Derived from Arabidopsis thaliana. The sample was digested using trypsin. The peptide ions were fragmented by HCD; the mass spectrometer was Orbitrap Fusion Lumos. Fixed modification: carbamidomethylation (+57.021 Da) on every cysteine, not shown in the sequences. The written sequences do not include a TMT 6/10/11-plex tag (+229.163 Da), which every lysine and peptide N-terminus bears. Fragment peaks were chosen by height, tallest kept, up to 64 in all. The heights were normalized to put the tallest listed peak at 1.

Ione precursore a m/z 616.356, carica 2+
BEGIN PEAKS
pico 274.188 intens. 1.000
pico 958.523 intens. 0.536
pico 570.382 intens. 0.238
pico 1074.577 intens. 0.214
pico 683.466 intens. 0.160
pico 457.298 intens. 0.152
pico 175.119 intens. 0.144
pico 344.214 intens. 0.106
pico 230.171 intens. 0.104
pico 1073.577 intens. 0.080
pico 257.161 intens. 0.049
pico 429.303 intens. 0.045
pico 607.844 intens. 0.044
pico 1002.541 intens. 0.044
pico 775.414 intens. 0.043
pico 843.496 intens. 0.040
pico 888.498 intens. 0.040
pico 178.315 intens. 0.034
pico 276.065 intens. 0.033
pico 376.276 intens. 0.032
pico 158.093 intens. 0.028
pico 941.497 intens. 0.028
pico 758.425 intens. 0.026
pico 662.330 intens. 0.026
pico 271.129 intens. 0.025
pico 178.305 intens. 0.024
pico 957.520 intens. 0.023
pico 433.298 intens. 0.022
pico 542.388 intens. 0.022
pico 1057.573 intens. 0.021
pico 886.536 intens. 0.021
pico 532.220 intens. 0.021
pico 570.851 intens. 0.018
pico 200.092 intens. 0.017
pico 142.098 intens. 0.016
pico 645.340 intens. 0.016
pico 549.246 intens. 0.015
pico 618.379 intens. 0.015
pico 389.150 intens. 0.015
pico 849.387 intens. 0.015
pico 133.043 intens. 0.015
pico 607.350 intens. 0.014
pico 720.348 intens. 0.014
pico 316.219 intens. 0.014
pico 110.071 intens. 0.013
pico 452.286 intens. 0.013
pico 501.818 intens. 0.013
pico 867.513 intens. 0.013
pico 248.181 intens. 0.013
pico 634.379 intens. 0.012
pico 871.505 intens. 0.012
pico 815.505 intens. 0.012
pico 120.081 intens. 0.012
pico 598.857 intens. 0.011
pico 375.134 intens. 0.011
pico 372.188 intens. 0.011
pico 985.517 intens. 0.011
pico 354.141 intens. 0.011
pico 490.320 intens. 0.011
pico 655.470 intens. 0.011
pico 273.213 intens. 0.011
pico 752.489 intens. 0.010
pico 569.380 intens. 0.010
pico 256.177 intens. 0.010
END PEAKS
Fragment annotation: 133.043 -> Imm-C(cam) | 158.093 -> y_1-NH3 | 175.119 -> y_1 | 230.171 -> cleaved tag | 256.177 -> y_2-H2O | 257.161 -> y_2-NH3 | 274.188 -> y_2 | 276.065 -> internal CD | 316.219 -> a_1 | 344.214 -> b_1 | 372.188 -> y_3-NH3 | 375.134 -> internal CDV | 389.150 -> internal ICD | 429.303 -> a_2 | 457.298 -> b_2 | 532.220 -> y_4-NH3 | 542.388 -> a_3 | 549.246 -> y_4 | 570.382 -> b_3 | 607.350 -> p-H2O^2+ | 607.844 -> p-NH3^2+ | 655.470 -> a_4 | 662.330 -> y_5 | 683.466 -> b_4 | 775.414 -> y_6 | 815.505 -> a_5 | 843.496 -> b_5 | 888.498 -> y_7 | 941.497 -> b_6-NH3 | 958.523 -> b_6
Ranking: {"NLLICDVR": 0.99}
Chemical formula: C50[13C]4H95N14[15N]O15S
Monoisotopic mass: 1230.6957 Da
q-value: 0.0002
Neutral mass: 1230.697 Da